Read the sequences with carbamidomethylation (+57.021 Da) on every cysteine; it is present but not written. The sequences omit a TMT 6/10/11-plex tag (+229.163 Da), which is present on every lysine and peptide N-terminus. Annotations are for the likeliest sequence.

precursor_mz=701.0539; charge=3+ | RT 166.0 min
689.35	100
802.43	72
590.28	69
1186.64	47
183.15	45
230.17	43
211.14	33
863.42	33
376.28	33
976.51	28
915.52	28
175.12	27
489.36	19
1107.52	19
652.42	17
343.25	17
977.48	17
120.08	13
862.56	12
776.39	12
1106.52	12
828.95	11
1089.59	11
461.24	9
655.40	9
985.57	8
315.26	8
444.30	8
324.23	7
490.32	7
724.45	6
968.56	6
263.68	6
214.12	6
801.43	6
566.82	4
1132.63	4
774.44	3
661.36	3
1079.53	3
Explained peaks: 175.12 -> y1 +R; 776.39 -> y7; 863.42 -> y8 +S; 976.51 -> y9 +L; 1089.59 -> y10 +L; 1186.64 -> y11 +P; 461.24 -> b2 +CA; 590.28 -> b3 +E; 689.35 -> b4 +V; 802.43 -> b5 +I; 915.52 -> b6 +I; 661.36 -> a4; 774.44 -> a5; 183.15 -> int(IP-28); 211.14 -> int(IP); 214.12 -> int(VN); 324.23 -> int(IIP); 230.17 -> whole tag
Interpretation: CAEVIIPLLSSVNVSDR
Probability: 98%
PTMs: only the fixed ones
Calculated monoisotopic mass: 2100.1452 Da
Error: -2.5 ppm
Explained intensity: 70%
Protein: Serine/threonine-protein phosphatase 6 regulatory ankyrin repeat subunit B (ANKRD44, Q8N8A2)
Location: 122-138
Measured neutral mass: 2100.140 Da
Order taken from the database: C1-A2, S11-D16

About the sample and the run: The specimen is from Homo sapiens. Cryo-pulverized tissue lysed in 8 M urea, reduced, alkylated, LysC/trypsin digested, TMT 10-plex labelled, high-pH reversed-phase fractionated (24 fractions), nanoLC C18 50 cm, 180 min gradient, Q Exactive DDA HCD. Sample conditions: material: lung tissue; clinical group: never-smoker lung adenocarcinoma without EGFR or ALK alteration; extract: tryptic peptides, high-pH reversed-phase fraction, global proteome; fraction: 12. The digesting enzyme was trypsin. Spectra were acquired by HCD fragmentation; the instrument was Q Exactive.